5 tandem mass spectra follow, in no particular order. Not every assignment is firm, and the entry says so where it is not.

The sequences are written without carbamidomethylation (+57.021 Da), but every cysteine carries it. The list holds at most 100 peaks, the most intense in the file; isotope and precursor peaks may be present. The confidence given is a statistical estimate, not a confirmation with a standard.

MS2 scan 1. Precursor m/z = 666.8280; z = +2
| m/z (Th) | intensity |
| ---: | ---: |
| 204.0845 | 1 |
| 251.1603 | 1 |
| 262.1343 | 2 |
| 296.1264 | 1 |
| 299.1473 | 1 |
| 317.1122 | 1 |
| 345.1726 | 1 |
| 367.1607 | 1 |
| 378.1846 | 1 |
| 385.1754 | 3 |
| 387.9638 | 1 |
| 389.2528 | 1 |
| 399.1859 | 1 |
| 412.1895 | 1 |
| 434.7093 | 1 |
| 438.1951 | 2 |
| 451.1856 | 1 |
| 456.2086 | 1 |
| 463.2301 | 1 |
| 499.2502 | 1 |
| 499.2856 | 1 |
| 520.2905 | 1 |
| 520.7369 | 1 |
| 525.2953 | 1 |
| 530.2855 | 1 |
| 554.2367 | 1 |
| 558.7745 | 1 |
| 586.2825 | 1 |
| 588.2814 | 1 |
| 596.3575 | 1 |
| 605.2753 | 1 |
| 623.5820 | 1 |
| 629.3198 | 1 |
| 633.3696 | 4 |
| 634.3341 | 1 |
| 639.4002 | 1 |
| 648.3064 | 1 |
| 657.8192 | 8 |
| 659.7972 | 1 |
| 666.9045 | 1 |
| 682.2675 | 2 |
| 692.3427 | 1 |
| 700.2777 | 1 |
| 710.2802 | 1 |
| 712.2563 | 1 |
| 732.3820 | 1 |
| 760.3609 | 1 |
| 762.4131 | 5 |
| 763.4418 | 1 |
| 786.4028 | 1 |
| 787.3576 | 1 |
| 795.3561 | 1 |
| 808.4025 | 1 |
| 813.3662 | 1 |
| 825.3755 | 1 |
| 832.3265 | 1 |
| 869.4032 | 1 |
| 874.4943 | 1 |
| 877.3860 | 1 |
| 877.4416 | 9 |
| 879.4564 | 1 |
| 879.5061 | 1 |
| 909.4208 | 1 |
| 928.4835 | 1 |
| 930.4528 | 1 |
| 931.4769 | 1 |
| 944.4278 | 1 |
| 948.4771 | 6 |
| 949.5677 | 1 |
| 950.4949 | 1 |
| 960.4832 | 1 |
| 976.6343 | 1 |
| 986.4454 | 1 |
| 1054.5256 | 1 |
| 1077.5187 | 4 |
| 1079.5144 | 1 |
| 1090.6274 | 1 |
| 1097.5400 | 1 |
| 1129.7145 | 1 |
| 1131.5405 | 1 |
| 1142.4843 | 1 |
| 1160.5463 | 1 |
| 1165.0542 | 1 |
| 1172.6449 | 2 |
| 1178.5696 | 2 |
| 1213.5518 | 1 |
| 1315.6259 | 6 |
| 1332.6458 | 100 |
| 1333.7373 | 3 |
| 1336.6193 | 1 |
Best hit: GPTEADELMK[+86.0368]R
How sure: 0.90
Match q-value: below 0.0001
Order not fixed by the main ion series: G1-P2, K10-R11
Assignments: 389.2528 y2, 520.2905 y3, 633.3696 y4, 762.4131 y5, 877.4416 y6, 948.4771 y7, 1077.5187 y8, 1178.5696 y9, 385.1754 b4, 456.2086 b5, 700.2777 b7, 813.3662 b8, 1160.5463 y9-H2O, 367.1607 b4-H2O, 438.1951 b5-H2O, 682.2675 b7-H2O, 795.3561 b8-H2O, 657.8192 p-H2O(2+), 1332.6458 p, 399.1859 int PTEA

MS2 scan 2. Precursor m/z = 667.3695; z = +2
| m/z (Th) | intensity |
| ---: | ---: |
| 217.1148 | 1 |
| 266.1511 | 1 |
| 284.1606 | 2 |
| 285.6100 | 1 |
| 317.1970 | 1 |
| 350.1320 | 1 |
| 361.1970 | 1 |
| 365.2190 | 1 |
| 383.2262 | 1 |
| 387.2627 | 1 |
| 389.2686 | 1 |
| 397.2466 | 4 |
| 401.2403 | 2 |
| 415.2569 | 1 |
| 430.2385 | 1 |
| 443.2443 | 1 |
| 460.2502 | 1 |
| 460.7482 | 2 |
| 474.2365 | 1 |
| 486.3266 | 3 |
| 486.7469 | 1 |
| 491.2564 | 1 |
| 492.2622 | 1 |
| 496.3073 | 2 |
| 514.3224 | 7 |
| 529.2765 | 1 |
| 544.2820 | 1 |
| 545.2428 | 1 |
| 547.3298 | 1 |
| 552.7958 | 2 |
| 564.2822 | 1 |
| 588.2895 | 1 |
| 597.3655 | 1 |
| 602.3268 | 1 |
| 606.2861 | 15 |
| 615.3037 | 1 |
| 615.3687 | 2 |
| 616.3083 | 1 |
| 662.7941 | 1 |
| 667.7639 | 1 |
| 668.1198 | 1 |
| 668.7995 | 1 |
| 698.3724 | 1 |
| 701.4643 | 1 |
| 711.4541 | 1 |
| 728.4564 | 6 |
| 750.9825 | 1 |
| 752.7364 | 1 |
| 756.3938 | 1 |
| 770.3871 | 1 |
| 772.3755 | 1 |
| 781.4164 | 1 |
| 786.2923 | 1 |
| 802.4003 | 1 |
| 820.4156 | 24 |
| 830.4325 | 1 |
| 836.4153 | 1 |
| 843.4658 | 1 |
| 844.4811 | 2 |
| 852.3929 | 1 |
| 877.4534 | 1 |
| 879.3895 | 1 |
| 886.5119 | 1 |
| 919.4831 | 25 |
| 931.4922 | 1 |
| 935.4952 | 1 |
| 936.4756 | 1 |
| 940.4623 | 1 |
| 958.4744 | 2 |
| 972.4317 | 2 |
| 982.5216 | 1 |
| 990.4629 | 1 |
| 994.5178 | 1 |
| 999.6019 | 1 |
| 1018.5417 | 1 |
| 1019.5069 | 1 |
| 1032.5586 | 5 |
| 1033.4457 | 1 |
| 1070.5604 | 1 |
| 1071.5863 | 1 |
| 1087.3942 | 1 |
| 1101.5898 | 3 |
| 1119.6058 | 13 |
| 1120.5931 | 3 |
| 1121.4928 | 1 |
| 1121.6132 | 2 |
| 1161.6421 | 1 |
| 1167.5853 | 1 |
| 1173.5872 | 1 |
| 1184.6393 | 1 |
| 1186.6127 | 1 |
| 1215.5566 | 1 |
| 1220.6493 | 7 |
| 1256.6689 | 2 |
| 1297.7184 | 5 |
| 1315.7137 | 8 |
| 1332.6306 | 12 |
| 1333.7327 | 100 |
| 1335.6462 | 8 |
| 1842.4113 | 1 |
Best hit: ITSIVK[+86.0368]DSSAAR
How sure: 0.90
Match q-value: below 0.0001
Order not fixed by the main ion series: A10-R12
Assignments: 317.1970 y3, 491.2564 y5, 606.2861 y6, 820.4156 y7, 919.4831 y8, 460.2502 y8(2+), 1032.5586 y9, 1119.6058 y10, 1220.6493 y11, 415.2569 b4, 514.3224 b5, 728.4564 b6, 474.2365 y5-NH3, 802.4003 y7-H2O, 1101.5898 y10-H2O, 284.1606 b3-H2O, 397.2466 b4-H2O, 496.3073 b5-H2O, 1070.5604 b10-H2O, 387.2627 a4, 486.3266 a5, 1333.7327 p, 401.2403 int TSIV

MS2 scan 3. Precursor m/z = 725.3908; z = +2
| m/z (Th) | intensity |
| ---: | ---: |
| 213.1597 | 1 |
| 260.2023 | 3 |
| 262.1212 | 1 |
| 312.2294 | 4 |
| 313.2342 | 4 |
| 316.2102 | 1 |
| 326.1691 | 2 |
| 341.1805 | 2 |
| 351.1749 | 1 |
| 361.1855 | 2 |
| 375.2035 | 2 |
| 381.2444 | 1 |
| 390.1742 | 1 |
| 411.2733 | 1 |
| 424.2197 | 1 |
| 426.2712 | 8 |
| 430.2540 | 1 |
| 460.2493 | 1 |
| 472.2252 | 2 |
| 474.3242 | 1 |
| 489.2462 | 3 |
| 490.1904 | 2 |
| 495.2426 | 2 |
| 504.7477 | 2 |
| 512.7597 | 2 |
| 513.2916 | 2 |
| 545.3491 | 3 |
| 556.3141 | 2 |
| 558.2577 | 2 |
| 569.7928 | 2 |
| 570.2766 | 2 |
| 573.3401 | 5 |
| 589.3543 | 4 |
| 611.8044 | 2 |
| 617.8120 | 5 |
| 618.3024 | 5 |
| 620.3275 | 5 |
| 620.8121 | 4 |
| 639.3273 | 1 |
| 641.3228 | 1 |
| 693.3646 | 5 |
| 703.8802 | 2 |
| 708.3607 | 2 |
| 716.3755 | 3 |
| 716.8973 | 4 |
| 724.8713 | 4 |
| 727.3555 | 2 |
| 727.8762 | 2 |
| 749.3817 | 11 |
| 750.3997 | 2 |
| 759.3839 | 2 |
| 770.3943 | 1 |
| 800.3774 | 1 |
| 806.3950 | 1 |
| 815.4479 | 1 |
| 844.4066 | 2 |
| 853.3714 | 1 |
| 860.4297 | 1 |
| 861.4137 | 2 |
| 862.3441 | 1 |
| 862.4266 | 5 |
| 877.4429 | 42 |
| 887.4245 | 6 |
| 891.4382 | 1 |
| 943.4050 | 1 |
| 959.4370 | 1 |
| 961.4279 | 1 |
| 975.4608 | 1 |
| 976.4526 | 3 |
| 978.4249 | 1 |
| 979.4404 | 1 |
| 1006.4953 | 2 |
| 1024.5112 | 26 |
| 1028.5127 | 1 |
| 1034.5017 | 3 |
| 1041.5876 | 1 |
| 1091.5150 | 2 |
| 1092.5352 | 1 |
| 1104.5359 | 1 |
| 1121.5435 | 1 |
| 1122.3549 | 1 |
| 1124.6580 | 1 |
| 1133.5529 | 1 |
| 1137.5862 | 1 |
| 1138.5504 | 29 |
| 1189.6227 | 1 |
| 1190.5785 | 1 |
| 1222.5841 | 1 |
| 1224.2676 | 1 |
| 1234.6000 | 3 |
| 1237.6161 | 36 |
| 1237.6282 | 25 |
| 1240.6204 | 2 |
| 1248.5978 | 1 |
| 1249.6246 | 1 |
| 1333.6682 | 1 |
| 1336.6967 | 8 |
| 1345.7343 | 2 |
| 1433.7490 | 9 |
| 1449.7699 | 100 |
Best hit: LVVNFQCDK[+86.0368]LK
How sure: 0.85
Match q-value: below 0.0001
Order not fixed by the main ion series: L10-K11
Assignments: 474.3242 y3, 589.3543 y4, 749.3817 y5, 375.2035 y5(2+), 877.4429 y6, 1024.5112 y7, 512.7597 y7(2+), 1138.5504 y8, 569.7928 y8(2+), 1237.6282 y9, 1336.6967 y10, 213.1597 b2, 312.2294 b3, 426.2712 b4, 573.3401 b5, 861.4137 b7, 976.4526 b8, 1190.5785 b9, 860.4297 y6-NH3, 1006.4953 y7-H2O, 1121.5435 y8-NH3, 556.3141 b5-NH3, 844.4066 b7-NH3, 959.4370 b8-NH3, 716.3755 p-H2O(2+), 1449.7699 p, 361.1855 int VNF, 390.1742 int NFQ, 489.2462 int VNFQ

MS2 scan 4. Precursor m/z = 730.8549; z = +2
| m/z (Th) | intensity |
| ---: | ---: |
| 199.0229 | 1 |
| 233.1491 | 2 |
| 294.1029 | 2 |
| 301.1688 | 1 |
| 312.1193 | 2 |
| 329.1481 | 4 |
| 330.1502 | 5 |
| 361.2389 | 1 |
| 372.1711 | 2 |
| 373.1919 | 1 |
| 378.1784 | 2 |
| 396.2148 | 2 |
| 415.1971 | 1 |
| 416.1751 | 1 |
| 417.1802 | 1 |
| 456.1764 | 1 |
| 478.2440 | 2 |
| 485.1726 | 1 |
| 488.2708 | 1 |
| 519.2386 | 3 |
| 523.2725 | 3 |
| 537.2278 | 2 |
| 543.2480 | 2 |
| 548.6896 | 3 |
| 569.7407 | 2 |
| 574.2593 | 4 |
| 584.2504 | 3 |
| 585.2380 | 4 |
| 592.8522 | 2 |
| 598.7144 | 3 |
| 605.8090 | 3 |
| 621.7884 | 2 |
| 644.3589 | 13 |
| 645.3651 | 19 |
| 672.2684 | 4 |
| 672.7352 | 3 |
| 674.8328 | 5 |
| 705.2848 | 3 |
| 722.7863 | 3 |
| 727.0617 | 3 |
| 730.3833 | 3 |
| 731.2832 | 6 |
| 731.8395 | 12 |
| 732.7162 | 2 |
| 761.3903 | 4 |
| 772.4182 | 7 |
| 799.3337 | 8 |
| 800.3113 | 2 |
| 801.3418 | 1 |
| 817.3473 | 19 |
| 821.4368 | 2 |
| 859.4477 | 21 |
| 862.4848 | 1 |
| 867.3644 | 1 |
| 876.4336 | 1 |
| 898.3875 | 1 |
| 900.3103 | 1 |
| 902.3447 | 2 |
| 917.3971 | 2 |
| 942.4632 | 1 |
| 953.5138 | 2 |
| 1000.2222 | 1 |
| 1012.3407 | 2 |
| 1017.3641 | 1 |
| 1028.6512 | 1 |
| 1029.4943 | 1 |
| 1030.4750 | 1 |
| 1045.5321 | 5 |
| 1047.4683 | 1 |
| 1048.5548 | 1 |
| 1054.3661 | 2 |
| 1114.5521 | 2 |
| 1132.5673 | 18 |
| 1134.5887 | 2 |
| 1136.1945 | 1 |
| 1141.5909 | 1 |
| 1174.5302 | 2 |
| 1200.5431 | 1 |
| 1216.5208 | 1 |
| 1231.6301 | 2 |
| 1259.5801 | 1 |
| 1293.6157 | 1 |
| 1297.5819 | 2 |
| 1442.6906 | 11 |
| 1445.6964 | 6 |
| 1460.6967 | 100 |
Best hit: NDVSWSQPGEK[+86.0368]K
How sure: 0.80
Also possible: NDVSWSQPGEKK[+86.0368] (0.10)
Same sequence; the site is what is uncertain.
Assignments (first sequence): 361.2389 y2, 644.3589 y5, 772.4182 y6, 859.4477 y7, 1045.5321 y8, 523.2725 y8(2+), 1132.5673 y9, 1231.6301 y10, 329.1481 b3, 416.1751 b4, 817.3473 b7, 1114.5521 y9-H2O, 312.1193 b3-NH3, 584.2504 b5-H2O, 585.2380 b5-NH3, 672.2684 b6-NH3, 799.3337 b7-H2O, 800.3113 b7-NH3, 1297.5819 b11-NH3, 1460.6967 p

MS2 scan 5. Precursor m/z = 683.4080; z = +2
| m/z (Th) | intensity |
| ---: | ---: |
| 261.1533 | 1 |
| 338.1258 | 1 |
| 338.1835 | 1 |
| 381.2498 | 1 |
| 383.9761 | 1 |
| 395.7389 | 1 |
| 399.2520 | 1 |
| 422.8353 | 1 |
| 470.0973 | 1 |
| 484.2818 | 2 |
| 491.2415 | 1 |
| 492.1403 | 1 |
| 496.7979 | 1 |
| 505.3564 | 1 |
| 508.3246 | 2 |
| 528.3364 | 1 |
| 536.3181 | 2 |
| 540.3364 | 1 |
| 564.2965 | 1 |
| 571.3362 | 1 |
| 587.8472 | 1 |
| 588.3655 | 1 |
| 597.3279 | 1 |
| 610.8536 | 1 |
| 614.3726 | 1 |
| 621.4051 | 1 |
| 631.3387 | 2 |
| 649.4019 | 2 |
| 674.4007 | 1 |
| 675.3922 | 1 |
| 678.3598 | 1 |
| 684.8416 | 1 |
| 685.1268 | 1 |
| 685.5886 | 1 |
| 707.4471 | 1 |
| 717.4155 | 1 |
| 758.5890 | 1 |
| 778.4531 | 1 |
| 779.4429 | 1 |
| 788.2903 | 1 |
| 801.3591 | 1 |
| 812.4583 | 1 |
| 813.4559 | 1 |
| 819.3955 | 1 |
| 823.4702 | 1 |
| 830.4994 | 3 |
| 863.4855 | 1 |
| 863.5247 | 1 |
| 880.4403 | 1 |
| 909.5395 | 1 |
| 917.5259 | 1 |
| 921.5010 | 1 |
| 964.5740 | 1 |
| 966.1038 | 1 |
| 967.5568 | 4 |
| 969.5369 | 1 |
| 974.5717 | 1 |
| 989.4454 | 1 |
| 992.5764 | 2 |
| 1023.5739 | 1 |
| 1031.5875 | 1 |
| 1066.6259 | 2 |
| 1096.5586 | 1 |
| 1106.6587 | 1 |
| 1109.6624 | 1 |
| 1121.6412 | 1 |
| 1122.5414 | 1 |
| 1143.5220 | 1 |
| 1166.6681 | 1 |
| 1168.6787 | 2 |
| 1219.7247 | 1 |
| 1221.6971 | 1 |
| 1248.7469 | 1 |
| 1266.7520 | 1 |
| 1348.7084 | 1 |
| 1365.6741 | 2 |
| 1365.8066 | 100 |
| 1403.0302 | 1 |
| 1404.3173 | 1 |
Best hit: VVTVHLEK[+86.0368]INK
How sure: 0.85
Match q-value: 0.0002
Order not fixed by the main ion series: V2-T3, N10-K11
Assignments: 261.1533 y2, 588.3655 y4, 717.4155 y5, 830.4994 y6, 967.5568 y7, 484.2818 y7(2+), 1066.6259 y8, 1266.7520 y10, 536.3181 b5, 649.4019 b6, 778.4531 b7, 992.5764 b8, 496.7979 b8(2+), 381.2498 b4-H2O, 974.5717 b8-H2O, 508.3246 a5, 621.4051 a6, 674.4007 p-H2O(2+), 1365.8066 p

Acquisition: Sample species: Mus musculus. The study asks whether protein lactylation drives the transition from acute kidney injury to chronic kidney disease in mice. Severe and moderate ischemic AKI models (35 or 25 min bilateral renal ischemia) were compared, and the lactylome of kidney tissue was profiled over time after injury. Enzymatic digestion was performed using trypsin. MS instrument: timsTOF Pro. Charge deconvolution was applied to those fragments whose charge was readable.